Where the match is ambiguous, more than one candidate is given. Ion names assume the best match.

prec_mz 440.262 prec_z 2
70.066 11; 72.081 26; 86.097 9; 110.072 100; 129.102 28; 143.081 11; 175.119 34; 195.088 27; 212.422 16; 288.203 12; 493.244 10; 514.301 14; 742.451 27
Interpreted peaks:
* 72.081 = imm(V)
* 86.097 = imm(L/I)
* 110.072 = imm(H)
* 175.119 = y1
* 195.088 = b2
* 288.203 = y2
* 742.451 = y7
Rank 1: HGLQGVLR - 0.99
Formula: C38H66N14O10
Calculated monoisotopic mass: 878.5086 Da
Share of listed intensity explained: 72%
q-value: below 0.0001
Measured neutral mass: 878.509 Da
Stretches of unproven order: L3-V6

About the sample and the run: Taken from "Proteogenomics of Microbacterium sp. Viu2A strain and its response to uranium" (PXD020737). Taxon: Microbacterium sp. Experimental condition: strain: Viu2A. enzyme=trypsin. The instrument in this experiment was Q Exactive HF.